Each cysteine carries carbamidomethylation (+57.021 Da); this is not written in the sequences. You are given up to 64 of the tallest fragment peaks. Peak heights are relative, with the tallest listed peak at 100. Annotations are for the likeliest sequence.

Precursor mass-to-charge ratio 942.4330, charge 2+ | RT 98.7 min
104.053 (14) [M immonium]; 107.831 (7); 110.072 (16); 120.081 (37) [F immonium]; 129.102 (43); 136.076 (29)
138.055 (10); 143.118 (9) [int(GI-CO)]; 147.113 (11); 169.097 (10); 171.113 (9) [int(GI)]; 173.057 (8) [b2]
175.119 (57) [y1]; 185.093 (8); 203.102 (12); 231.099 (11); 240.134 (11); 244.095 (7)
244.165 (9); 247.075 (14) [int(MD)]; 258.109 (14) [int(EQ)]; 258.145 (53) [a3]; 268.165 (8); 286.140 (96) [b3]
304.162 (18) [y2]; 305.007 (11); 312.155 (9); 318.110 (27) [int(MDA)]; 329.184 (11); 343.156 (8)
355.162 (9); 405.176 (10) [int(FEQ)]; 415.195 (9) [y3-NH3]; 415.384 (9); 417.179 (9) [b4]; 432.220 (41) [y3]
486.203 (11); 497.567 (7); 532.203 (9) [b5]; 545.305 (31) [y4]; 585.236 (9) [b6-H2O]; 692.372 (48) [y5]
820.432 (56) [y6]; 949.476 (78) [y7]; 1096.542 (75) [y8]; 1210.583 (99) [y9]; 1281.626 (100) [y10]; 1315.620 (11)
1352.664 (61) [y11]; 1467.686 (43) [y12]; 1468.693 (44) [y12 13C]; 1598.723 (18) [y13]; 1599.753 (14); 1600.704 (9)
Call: DGIMDAANFEQFLQER [99%]
Modified residues: none | Monoisotopic mass: 1882.8520 Da | From protein: Large ribosomal subunit protein eL22 (RPL22, P35268) | Protein positions: 31-46 | Species: Homo sapiens | Neutral mass: 1882.851 Da | Stretches of unproven order: D1-G2

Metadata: The biological source of the sample is Homo sapiens. Sample conditions: material: kidney tissue; method: LC-MS/MS, Q Exactive HF. Fragmentation technique: HCD.